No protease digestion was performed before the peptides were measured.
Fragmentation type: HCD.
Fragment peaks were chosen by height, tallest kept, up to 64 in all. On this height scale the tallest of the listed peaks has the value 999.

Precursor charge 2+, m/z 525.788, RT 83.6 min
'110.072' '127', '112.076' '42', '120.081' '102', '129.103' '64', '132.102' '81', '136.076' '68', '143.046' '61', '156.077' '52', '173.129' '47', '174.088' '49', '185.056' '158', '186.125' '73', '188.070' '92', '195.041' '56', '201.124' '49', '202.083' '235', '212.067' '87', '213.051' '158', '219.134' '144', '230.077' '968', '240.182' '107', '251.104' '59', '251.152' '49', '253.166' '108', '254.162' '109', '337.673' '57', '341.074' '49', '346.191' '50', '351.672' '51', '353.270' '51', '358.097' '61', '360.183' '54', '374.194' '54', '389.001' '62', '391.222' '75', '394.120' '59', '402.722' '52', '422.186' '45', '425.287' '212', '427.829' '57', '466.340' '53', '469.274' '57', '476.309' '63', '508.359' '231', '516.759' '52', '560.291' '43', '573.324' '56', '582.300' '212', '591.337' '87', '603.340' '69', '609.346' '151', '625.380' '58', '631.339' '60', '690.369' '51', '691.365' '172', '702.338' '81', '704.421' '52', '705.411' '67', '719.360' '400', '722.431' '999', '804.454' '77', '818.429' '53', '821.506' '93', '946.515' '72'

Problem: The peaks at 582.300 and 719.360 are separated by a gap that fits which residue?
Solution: Measured gap 137.060 versus residue mass 137.059: a match to histidine (H).

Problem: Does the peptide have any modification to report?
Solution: Negative.

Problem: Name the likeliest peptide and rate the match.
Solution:
1. DNVPRHLSL (confidence 0.99)

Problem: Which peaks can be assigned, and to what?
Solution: H immonium at 110.072, y1 at 132.102, y2-H2O at 201.124, a2 at 202.083, b2-H2O at 212.067, b2-NH3 at 213.051, y2 at 219.134, b2 at 230.077, int. HL at 251.152, int. PR at 254.162, b6-NH3²⁺ at 351.672, b6²⁺ at 360.183, int. PRH at 391.222, y4 at 469.274, b5 at 582.300, int. PRHLS at 591.337, y5 at 625.380, a6 at 691.365, b6-NH3 at 702.338, y6-H2O at 704.421, y6-NH3 at 705.411, b6 at 719.360, y6 at 722.431, y7 at 821.506

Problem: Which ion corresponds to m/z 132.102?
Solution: The peak at m/z 132.102 is the ion y1, which here means the last residue (L), charge 1+.

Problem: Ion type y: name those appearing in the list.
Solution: y1, y2, y4, y5, y6 and y7.

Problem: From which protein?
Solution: Diacylglycerol kinase alpha (DGKA, P23743), residues 64 to 72.

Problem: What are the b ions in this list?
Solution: b2, b5 and b6.